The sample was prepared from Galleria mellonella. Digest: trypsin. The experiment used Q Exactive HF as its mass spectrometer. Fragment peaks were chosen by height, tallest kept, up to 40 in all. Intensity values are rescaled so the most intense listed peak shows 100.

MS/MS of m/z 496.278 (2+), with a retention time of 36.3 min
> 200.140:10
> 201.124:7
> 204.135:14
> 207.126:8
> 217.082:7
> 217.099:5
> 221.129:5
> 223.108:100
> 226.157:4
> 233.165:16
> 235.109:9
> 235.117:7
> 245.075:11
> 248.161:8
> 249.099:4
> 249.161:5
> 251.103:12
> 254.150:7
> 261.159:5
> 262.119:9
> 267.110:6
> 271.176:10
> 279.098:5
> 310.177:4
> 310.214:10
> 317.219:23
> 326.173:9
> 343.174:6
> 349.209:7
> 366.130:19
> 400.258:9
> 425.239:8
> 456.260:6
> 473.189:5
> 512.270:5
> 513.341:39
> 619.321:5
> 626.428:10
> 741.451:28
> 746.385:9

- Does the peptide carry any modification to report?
  No.

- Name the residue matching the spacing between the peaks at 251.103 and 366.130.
  The distance between the peaks is 115.027, which fits the residue mass of aspartate (D), 115.027.

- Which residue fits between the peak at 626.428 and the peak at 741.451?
  The separation is 115.023, consistent with aspartate (D) at residue mass 115.027.

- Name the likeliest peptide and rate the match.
  SYDLPVLGK [0.99]

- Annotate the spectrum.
  y2+ at 204.135, a2+ at 223.108, b2+ at 251.103, YD internal at 279.098, LPV internal at 310.214, y3+ at 317.219, DLP internal at 326.173, b3+ at 366.130, DLPV internal at 425.239, y5+ at 513.341, y6+ at 626.428, y7+ at 741.451

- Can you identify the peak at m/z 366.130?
  The ion b3+ accounts for m/z 366.130: the first 3 residues (SYD), charge 1+.

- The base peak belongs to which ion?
  The peak at m/z 223.108 is assigned to a2+, which represents the first 2 residues (SY), charge 1+, minus CO.

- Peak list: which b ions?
  b2 and b3.